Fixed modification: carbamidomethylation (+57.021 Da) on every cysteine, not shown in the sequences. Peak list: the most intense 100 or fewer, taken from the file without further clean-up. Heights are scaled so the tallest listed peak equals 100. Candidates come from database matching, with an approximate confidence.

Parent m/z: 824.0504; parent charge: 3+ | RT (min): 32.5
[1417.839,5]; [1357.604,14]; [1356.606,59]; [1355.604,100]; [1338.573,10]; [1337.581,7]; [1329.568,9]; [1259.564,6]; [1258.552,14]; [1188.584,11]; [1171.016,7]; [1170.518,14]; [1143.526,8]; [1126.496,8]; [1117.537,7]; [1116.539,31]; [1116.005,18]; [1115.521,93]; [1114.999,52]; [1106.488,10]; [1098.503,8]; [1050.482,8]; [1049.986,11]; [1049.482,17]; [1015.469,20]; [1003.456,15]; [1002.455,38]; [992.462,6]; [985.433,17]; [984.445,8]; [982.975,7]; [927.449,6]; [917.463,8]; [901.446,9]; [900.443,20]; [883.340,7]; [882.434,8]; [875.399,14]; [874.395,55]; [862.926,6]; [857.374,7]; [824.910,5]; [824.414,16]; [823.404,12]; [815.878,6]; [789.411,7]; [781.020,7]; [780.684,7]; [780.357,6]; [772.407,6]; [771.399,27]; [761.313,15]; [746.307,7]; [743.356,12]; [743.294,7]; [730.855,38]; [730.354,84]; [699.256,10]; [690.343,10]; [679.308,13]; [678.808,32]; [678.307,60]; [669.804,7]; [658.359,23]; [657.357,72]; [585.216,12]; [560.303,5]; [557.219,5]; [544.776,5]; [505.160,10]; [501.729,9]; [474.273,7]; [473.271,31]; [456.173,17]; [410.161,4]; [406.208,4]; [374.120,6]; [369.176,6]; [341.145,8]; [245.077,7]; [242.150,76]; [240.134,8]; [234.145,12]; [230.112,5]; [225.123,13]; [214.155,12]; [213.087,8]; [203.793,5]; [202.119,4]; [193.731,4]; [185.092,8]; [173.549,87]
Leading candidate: IQMDEEKQIPDQDENPSPAASK
Confidence in the match: high
Alternative assignments: none close
Elemental formula: C102H164N28O41S | Calculated monoisotopic mass: 2469.1329 Da | Precursor error: -1.4 ppm | Matched intensity: 65% | Cleavages seen: 16 of 21 | Protein: Serine/threonine-protein kinase 10 (Stk10, O55098) | Species: Mus musculus | Precursor neutral mass: 2469.129 Da
Labelled peaks:
  234.145 y2
  473.271 y5
  560.303 y6
  657.357 y7
  771.399 y8
  900.443 y9
  1015.469 y10
  1143.526 y11
  1258.552 y12
  1355.604 y13
  678.307 y13^2
  862.926 y16^2
  927.449 y17^2
  1049.482 y19^2
  1114.999 y20^2
  242.150 b2
  746.307 b6
  874.395 b7
  1002.455 b8
  501.729 b8^2
  882.434 y9-H2O
  1126.496 y11-NH3
  1338.573 y13-NH3
  1106.488 y20-NH3^2
  1170.518 y21-NH3^2
  225.123 b2-NH3
  857.374 b7-NH3
  984.445 b8-H2O
  985.433 b8-NH3
  1098.503 b9-NH3
  214.155 a2
  185.092 int. PS
  213.087 int. PD
  230.112 int. AAS
  240.134 int. PAA
  245.077 int. DE
  341.145 int. PDQ
  374.120 int. DEE
  456.173 int. PDQD
  505.160 int. MDEE
  585.216 int. PDQDE
  699.256 int. PDQDEN
  474.273 y5+i
  658.359 y7+i
  678.808 y13^2+i
  679.308 y13^2+2i
  772.407 y8+i
  875.399 b7+i
  901.446 y9+i
  1003.456 b8+i
  1049.986 y19^2+i
  1050.482 y19^2+2i
  1171.016 y21-NH3^2+i
  1259.564 y12+i
  1356.606 y13+i
  1357.604 y13+2i

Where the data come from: The origin of the sample is Mus musculus. Conditions of this sample: material: macrophage protein extract; treatment: LPS stimulation overnight; dose: 500 ng/ml LPS; extract: immunoprecipitation with biotinylated monoclonal antibody. The digesting enzyme was trypsin. The measurements used Orbitrap Fusion Lumos as the mass spectrometer and HCD for fragmentation.